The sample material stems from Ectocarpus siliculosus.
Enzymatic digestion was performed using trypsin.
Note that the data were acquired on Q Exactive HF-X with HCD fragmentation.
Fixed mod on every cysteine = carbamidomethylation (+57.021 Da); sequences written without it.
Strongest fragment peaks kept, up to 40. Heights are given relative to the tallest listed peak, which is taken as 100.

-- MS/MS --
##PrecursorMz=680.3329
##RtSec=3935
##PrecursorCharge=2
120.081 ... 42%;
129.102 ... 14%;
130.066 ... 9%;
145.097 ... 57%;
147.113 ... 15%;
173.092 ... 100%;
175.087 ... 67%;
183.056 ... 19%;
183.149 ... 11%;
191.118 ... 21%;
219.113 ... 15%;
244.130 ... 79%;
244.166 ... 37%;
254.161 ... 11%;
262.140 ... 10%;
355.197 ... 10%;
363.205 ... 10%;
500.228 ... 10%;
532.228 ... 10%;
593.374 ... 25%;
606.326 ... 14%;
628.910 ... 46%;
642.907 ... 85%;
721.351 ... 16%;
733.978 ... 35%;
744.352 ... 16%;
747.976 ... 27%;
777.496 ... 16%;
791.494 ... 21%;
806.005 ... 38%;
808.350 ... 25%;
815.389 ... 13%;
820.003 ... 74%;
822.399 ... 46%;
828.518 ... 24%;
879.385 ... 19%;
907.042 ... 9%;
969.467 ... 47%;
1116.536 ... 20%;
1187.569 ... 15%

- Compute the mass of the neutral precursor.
  The m/z less the proton mass (1.00728), all multiplied by 2, is 1358.651 Da.

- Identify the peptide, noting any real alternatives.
  1) TAAFFTDSFQPK (confidence 0.99)

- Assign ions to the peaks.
  120.08 -> imm(F); 129.10 -> y1-H2O; 145.10 -> a2; 147.11 -> y1; 173.09 -> b2; 191.12 -> int AF-CO; 219.11 -> int AF; 244.13 -> b3; 244.17 -> y2; 355.20 -> y3-NH3; 606.33 -> y5; 721.35 -> y6; 822.40 -> y7; 969.47 -> y8; 1116.54 -> y9; 1187.57 -> y10

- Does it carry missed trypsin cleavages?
  The peptide contains none.

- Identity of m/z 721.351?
  The m/z 721.351 peak is y6, meaning the last 6 residues (DSFQPK), charge 1+.

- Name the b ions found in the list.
  b2 and b3.

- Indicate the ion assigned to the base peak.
  m/z 173.092 is due to b2, that is, the first 2 residues (TA), charge 1+.